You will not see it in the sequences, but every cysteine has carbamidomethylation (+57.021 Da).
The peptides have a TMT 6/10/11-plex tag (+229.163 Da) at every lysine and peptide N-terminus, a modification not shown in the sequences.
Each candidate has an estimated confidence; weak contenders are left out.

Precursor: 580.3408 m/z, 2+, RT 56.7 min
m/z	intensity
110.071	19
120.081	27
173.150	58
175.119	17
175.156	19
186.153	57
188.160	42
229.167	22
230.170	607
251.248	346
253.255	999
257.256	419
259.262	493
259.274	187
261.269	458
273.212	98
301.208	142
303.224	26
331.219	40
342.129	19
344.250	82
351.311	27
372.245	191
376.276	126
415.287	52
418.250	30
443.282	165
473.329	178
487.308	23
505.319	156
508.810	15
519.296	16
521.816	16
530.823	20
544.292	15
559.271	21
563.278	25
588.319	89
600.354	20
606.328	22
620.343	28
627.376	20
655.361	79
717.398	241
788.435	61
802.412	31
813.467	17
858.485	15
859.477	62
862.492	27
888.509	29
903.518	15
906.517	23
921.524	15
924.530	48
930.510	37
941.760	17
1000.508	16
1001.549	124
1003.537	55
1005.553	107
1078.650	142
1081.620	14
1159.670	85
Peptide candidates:
  AAAPDEK: very high
Explained intensity: 33% | Organism: Mytilus galloprovincialis | Precursor neutral mass: 1158.667 Da | Order taken from the database: none
Identified fragments: y1 +K = 376.276, y2 +E = 505.319, y3 +D = 620.343, y4 +P = 717.398, y5 +A = 788.435, y6 +A = 859.477, b1 +A = 301.208, b2 +A = 372.245, b3 +A = 443.282, b5 +PD = 655.361, y2-H2O = 487.308, a1 = 273.212, a2 = 344.250, a3 = 415.287, p = 1159.670, int. PDE = 342.129, tag ion = 230.170

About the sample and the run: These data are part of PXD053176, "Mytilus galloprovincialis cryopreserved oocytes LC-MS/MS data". Taxon: Mytilus galloprovincialis. The sample: material: oocytes; multiplexed conditions: seawater control, DMSO 1.5 M, ethylene glycol 1.5 M, each cryoprotectant with flash freezing or monitored slow freezing; fraction: 2. The peptides come from proteins digested with trypsin. Instrument = LTQ Orbitrap Elite.